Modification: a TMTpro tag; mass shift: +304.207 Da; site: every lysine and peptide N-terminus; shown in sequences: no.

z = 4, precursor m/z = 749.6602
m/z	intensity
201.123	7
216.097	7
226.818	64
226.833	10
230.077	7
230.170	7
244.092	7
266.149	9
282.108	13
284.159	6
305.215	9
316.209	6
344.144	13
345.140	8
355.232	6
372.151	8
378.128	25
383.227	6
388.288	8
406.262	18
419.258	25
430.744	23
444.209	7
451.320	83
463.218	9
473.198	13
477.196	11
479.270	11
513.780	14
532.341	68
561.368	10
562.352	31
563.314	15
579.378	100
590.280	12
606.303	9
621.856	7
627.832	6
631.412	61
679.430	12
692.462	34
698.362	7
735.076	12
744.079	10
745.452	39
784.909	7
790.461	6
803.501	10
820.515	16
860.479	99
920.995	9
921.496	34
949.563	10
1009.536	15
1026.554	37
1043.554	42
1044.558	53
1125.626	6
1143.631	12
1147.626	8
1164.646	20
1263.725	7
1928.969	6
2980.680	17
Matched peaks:
451.320 y_1
579.378 y_2
692.462 y_3
820.515 y_4
949.563 y_5
1164.646 y_7
1263.725 y_8
419.258 b_1
532.341 b_2
631.412 b_3
745.452 b_4
860.479 b_5
1044.558 b_7
1143.631 b_8
561.368 y_2-H2O
562.352 y_2-NH3
803.501 y_4-NH3
1147.626 y_7-NH3
1026.554 b_7-H2O
1125.626 b_8-H2O
201.123 internal VT
216.097 internal TN
230.077 internal ND
244.092 internal NE
266.149 internal PSV-H2O
284.159 internal PSV
344.144 internal DDI
345.140 internal TNE
372.151 internal NEQ
378.128 internal FDD
383.227 internal PSVV
444.209 internal VTNE
473.198 internal TNEQ
477.196 internal VFDD
305.215 whole tag
Call: NIVNDPSVVFDDIVTNEQIQK
How sure: 99%
Modified residues: only the fixed ones
Elemental formula: C120[13C]14H217N29[15N]4O43
Monoisotopic mass: 2994.6159 Da
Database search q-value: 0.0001
Measured neutral mass: 2994.612 Da

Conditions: The protein sample was treated with trypsin for digestion. Note that the instrument was Orbitrap Fusion Lumos.